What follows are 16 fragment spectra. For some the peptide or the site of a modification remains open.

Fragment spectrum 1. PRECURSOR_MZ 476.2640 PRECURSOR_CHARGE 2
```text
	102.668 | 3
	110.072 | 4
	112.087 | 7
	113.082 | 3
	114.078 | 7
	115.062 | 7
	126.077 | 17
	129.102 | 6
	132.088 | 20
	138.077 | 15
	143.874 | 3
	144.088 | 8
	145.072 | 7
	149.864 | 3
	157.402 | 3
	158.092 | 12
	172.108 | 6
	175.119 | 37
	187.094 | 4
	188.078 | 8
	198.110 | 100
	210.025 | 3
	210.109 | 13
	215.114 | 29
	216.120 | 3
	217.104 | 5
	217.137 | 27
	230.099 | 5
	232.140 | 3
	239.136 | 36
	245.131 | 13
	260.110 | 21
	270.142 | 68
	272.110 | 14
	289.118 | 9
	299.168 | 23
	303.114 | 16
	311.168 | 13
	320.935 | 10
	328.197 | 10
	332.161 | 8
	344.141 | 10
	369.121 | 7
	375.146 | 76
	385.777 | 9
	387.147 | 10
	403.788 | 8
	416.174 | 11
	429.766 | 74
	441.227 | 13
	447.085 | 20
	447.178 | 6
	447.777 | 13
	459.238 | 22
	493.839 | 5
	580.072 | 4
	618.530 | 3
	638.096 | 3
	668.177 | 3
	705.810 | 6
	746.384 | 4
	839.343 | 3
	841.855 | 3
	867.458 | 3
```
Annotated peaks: none
Possible peptides: no reliable match
Precursor neutral mass: 950.513 Da

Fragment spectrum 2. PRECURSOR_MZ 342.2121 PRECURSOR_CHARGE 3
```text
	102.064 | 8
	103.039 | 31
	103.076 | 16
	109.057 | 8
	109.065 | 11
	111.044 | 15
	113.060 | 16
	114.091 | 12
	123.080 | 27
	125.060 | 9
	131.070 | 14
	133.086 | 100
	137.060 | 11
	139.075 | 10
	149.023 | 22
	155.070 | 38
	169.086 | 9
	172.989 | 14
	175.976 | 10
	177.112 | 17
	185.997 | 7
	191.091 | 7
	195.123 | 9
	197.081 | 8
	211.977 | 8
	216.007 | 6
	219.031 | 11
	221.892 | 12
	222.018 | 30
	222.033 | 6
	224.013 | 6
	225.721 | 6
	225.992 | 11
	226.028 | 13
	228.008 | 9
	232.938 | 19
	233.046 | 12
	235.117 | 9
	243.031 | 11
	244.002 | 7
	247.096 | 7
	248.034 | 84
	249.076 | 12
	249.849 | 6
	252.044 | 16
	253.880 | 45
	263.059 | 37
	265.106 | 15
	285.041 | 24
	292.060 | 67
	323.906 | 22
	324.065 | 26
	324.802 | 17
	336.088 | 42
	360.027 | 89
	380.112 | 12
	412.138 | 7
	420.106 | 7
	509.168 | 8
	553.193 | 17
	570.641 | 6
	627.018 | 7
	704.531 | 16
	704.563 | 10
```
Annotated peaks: none
Possible peptides: unassigned
Precursor neutral mass: 1023.614 Da

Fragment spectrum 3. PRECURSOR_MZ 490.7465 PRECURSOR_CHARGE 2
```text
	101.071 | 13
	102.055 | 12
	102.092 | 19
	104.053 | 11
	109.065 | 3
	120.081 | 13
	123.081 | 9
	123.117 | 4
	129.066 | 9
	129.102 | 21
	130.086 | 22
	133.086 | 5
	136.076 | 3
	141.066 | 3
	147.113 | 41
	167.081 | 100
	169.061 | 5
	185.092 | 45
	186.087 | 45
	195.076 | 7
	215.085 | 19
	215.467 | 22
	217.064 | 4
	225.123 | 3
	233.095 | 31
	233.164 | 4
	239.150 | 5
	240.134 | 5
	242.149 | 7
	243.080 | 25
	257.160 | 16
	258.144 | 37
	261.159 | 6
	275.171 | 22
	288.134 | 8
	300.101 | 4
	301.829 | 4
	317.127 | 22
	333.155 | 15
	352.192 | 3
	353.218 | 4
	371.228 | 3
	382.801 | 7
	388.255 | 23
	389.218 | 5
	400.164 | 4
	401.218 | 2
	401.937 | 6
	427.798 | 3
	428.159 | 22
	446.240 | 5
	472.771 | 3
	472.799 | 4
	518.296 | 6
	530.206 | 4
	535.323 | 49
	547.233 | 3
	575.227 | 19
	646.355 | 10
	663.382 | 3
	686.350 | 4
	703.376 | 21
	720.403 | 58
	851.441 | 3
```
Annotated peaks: y1 = 147.113; y2 = 275.171; y3 = 388.255; y4 = 535.323; y5 = 663.382; y6 = 720.403; y7 = 851.441; y1-H2O = 129.102; y1-NH3 = 130.086; y2-H2O = 257.160; y2-NH3 = 258.144; y3-NH3 = 371.228; y4-NH3 = 518.296; y5-NH3 = 646.355; y6-NH3 = 703.376; y6-NH3^2 = 352.192; b2-H2O = 243.080; b3-H2O = 300.101; b4-H2O = 428.159; b5-H2O = 575.227; a1 = 102.055; a2 = 233.095; GQ internal = 186.087; FL-CO internal = 233.164; LQ internal = 242.149; FL internal = 261.159; MGQ internal = 317.127; GQF internal = 333.155; QFL internal = 389.218; GQFL internal = 446.240; imm Q = 101.071; imm M = 104.053; imm F = 120.081
Possible peptides:
- EMGQFLQK: 99%
PTMs: none | Formula: C43H69N11O13S | Precursor neutral mass: 979.478 Da

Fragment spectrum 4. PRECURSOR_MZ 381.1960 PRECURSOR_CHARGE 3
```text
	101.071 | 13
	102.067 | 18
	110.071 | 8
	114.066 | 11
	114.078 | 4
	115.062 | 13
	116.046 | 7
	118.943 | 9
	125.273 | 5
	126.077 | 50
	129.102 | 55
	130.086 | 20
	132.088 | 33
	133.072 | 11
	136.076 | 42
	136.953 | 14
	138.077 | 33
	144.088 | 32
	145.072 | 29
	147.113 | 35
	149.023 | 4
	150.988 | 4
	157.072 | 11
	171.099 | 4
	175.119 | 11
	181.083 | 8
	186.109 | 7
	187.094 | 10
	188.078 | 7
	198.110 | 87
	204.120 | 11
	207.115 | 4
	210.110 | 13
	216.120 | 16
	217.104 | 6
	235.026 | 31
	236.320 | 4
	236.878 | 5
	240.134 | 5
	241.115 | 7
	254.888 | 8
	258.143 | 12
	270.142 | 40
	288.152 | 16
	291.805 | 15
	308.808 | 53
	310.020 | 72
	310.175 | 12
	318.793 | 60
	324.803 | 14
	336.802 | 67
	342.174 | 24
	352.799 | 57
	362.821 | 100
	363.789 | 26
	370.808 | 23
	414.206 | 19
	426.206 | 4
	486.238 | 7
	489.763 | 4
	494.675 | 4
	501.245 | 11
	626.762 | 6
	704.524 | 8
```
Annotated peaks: none
Possible peptides: unassigned
Precursor neutral mass: 1140.566 Da

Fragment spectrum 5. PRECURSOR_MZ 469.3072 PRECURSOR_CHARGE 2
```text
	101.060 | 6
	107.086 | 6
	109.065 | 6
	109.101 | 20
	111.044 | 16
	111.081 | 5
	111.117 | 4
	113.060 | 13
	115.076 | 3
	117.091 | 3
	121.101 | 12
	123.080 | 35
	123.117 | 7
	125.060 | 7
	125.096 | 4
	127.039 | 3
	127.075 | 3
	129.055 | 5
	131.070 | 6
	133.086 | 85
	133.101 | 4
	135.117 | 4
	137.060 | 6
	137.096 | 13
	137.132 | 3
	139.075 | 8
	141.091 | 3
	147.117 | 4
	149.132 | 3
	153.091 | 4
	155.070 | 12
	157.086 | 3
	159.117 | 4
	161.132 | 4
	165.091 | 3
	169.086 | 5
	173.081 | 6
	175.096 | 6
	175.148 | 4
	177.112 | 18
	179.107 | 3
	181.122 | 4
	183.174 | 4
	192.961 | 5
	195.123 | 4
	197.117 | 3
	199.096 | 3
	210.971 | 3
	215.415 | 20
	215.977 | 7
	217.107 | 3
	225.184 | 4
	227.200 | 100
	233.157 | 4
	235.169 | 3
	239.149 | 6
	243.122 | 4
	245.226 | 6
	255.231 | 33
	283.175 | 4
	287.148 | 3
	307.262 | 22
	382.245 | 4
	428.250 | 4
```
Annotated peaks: none
Possible peptides: unknown
Precursor neutral mass: 936.600 Da

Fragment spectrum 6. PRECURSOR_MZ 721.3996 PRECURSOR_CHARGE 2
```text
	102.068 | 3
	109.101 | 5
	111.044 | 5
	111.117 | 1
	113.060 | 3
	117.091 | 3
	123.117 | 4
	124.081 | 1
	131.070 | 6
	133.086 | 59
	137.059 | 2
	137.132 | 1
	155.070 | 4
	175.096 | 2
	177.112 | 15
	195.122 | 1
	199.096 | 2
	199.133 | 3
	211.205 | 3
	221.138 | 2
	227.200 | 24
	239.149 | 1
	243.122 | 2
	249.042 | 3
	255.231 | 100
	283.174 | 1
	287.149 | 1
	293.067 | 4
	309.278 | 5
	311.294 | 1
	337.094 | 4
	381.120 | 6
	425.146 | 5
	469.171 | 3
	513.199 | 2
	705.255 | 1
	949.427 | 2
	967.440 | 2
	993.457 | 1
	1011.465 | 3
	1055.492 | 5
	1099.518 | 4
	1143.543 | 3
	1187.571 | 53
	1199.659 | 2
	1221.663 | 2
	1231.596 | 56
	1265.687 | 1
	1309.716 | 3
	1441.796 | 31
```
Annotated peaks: none
Possible peptides: unassigned
Precursor neutral mass: 1440.785 Da

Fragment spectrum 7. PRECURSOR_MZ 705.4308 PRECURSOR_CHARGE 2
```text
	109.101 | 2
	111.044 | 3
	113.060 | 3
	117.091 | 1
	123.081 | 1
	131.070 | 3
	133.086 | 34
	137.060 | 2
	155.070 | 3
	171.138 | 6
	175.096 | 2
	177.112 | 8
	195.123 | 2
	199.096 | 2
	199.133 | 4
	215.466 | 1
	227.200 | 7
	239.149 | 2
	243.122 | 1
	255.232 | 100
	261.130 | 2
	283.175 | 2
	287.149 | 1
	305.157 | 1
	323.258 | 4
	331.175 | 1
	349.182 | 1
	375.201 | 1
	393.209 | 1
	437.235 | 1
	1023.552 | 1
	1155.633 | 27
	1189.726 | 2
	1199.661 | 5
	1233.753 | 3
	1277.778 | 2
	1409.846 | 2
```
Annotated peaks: none
Possible peptides: unidentified
Precursor neutral mass: 1408.847 Da

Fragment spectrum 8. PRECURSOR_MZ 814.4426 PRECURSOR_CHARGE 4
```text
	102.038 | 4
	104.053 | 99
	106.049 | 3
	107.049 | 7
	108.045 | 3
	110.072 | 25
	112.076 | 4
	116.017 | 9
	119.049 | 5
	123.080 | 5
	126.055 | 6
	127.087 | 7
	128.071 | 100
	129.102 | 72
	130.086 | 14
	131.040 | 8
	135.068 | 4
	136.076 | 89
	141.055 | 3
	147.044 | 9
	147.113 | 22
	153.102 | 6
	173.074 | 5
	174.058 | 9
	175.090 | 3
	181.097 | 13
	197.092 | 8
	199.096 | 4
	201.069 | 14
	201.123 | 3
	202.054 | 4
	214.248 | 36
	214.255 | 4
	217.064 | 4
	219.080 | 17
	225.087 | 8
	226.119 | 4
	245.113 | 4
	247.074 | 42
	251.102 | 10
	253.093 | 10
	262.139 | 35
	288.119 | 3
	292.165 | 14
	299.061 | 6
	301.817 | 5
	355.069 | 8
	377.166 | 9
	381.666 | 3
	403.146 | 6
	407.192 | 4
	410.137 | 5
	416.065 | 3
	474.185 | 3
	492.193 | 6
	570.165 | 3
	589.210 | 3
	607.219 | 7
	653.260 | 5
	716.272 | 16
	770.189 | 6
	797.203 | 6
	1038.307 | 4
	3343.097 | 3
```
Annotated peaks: none
Possible peptides: not identified
Precursor neutral mass: 3253.741 Da

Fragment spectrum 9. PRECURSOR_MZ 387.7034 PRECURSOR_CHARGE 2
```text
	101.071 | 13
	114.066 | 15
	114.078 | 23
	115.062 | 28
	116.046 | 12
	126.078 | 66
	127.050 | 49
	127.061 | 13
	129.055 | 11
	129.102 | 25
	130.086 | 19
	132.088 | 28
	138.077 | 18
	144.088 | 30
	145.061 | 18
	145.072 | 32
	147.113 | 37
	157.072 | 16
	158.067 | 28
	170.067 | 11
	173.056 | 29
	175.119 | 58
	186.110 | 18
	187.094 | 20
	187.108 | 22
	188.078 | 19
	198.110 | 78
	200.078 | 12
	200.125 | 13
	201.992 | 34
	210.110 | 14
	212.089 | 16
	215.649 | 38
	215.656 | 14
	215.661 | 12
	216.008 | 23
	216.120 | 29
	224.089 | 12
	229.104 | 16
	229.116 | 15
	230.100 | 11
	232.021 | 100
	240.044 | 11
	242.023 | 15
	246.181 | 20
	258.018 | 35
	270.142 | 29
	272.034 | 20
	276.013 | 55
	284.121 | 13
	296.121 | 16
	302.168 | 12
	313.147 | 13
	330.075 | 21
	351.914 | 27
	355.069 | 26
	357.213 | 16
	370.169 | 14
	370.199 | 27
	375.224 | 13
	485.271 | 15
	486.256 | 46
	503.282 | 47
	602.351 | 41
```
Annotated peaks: y1 = 147.113; y2 = 246.181; y3 = 375.224; y4 = 503.282; y5 = 602.351; b2 = 173.056; y1-H2O = 129.102; y1-NH3 = 130.086; y3-H2O = 357.213; y4-H2O = 485.271; y4-NH3 = 486.256; a2 = 145.061; imm Q = 101.071
Possible peptides:
- GDVQEVK: 90%
PTMs: none | Formula: C32H55N9O13 | Precursor neutral mass: 773.392 Da

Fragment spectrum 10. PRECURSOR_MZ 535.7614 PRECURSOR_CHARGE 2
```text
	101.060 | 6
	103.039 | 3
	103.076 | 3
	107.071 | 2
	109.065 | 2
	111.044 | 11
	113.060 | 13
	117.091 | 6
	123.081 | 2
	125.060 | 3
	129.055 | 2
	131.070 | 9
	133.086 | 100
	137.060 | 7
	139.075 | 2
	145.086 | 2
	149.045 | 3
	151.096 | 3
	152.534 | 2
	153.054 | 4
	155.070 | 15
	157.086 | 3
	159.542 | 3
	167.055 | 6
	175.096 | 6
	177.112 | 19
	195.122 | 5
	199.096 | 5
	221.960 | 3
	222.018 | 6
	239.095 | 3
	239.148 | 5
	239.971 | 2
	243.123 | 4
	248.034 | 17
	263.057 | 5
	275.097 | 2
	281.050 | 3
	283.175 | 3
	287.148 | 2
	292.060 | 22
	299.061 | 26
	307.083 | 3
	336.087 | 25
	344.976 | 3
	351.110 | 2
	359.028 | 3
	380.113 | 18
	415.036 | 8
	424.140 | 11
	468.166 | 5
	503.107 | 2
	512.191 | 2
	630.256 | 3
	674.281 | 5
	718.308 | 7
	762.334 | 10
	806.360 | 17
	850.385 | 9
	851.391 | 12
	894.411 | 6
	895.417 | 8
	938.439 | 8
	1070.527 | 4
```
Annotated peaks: none
Possible peptides: not identified
Precursor neutral mass: 1069.508 Da

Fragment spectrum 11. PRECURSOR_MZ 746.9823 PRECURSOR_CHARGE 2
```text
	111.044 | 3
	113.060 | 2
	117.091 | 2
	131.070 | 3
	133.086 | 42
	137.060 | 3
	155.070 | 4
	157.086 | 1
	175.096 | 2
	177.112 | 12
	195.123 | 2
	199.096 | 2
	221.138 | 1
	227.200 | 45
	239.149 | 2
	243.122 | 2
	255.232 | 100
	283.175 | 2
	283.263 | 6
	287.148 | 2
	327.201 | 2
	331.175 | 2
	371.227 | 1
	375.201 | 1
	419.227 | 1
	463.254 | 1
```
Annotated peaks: none
Possible peptides: no reliable match
Precursor neutral mass: 1491.950 Da

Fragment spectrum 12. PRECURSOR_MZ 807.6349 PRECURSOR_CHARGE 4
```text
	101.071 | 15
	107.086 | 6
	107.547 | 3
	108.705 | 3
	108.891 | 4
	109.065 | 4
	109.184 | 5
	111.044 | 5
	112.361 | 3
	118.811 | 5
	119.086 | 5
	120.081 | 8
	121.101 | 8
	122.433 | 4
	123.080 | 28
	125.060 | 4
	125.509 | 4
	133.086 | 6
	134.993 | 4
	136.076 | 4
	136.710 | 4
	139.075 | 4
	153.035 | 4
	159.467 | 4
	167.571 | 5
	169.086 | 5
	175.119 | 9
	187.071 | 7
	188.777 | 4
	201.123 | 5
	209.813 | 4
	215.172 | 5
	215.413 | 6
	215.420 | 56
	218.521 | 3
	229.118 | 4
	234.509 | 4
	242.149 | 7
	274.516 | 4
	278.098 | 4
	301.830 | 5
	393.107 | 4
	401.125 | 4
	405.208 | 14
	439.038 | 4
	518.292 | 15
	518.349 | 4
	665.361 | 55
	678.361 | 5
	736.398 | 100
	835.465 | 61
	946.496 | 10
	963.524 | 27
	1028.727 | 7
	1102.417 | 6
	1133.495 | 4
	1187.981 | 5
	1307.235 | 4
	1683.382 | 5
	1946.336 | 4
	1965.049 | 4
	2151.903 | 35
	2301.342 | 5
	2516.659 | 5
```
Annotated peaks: y1 = 175.119; y3 = 405.208; y4 = 518.292; y5 = 665.361; y6 = 736.398; y7 = 835.465; y8 = 963.524; b19 = 2151.903; y8-NH3 = 946.496; b2-H2O^2 = 120.081; AD internal = 187.071; DL-CO internal = 201.123; DL internal = 229.118; LQ internal = 242.149; imm Q = 101.071; imm Y = 136.076
Possible peptides:
- KQELM(+15.99)TEYQAHETDTGSADLQVAFLTER: 90%
PTMs: oxidation on M5 | Formula: C137H215N37O51S | Precursor neutral mass: 3226.510 Da

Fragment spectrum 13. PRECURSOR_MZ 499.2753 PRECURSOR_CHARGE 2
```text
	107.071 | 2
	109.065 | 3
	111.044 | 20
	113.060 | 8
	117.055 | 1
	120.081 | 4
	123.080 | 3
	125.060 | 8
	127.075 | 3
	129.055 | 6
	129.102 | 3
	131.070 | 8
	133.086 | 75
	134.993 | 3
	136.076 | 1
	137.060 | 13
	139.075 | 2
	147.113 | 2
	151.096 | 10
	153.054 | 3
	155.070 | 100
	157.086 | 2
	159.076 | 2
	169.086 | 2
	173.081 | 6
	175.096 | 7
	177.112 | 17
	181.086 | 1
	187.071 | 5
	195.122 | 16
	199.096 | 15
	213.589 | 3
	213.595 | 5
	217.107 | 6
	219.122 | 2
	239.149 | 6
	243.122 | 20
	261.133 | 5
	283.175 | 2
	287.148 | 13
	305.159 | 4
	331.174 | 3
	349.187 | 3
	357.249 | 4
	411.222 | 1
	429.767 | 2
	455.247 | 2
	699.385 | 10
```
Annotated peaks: none
Possible peptides: unidentified
Precursor neutral mass: 996.536 Da

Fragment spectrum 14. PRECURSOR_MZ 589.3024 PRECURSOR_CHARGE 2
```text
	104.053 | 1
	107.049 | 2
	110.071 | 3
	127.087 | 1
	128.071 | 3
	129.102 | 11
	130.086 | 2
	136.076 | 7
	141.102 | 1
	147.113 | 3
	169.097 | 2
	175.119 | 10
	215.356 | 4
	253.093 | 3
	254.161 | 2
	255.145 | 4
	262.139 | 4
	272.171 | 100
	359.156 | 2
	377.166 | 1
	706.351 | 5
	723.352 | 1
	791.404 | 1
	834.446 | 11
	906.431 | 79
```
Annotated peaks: y1 = 175.119; y2 = 272.171; b7 = 791.404; b8 = 906.431; y2-H2O = 254.161; y2-NH3 = 255.145; imm Y = 136.076
Possible peptides:
- AEGYLTRDPR: 90%
PTMs: none | Formula: C50H80N16O17 | Precursor neutral mass: 1176.590 Da

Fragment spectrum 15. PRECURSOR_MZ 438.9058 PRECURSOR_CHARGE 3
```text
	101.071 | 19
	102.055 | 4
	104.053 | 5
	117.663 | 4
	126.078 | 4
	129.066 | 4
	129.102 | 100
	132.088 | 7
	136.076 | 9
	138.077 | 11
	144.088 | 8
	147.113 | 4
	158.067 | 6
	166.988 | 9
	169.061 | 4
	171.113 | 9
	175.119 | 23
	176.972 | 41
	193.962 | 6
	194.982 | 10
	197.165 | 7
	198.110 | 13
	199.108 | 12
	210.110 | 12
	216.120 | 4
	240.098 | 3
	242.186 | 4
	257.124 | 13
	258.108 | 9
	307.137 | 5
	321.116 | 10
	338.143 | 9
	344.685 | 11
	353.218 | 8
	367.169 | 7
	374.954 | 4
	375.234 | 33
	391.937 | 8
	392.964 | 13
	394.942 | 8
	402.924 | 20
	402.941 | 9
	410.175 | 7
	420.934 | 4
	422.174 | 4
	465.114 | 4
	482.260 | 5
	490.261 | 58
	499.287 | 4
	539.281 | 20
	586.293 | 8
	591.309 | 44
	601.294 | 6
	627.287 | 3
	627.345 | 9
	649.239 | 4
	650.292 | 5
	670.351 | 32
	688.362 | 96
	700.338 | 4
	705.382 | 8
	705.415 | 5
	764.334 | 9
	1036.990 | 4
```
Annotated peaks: y1 = 175.119; y3 = 375.234; y4 = 490.261; y5 = 591.309; y6 = 688.362; y6^2 = 344.685; b2 = 242.186; b5 = 499.287; b6 = 627.345; y6-H2O = 670.351; b3-H2O = 353.218; b5-NH3 = 482.260; EGA-H2O internal = 240.098; GAQ internal = 257.124; EGA internal = 258.108; imm Q = 101.071; imm E = 102.055
Possible peptides:
- LKEGAQPTDTVR: 99%
PTMs: none | Formula: C55H95N17O20 | Precursor neutral mass: 1313.696 Da

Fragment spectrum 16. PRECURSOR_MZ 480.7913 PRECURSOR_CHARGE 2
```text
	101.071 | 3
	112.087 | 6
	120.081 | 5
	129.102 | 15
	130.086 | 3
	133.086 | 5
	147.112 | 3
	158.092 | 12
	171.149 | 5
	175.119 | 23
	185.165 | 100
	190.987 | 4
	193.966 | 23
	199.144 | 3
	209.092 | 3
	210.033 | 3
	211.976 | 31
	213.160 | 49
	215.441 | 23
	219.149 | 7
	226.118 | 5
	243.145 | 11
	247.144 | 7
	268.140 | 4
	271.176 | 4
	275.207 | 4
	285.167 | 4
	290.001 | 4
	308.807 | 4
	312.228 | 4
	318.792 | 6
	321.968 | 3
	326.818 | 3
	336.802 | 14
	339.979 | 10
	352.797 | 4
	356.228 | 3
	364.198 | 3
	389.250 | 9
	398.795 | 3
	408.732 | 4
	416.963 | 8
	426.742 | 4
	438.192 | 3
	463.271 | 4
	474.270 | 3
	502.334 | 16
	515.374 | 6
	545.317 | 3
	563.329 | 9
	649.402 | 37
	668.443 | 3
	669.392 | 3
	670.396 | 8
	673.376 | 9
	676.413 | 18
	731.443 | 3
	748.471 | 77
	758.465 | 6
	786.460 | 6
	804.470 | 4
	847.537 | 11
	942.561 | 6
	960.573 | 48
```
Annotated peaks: y1 = 175.119; y4 = 563.329; y5 = 676.413; b2 = 285.167; b4 = 545.317; b5 = 673.376; b6 = 786.460; y1-NH3 = 158.092; y2-NH3 = 271.176; b2-NH3 = 268.140; a1 = 101.071; a6 = 758.465; parent = 960.573; imm R-NH3 = 112.087; imm F = 120.081
Possible peptides:
- QRLFQLR: 90%
PTMs: none | Formula: C43H73N15O10 | Precursor neutral mass: 959.568 Da

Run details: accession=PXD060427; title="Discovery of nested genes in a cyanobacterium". Species of origin: Synechocystis sp. PCC 6803. High-density culture, rhamnose induction 24 h, bead lysis, DDM solubilisation, anti-FLAG M2 co-IP, FLAG peptide elution; Lys-C/trypsin digestion, StageTip cleanup; EASY-nLC 1200 C18 36 min gradient, Q Exactive HF DDA top7 HCD. The sample was digested using trypsin. The mass spectrometer was Q Exactive HF. The peak lists were processed by MaxQuant, which moves fragments of known charge to their 1+ m/z.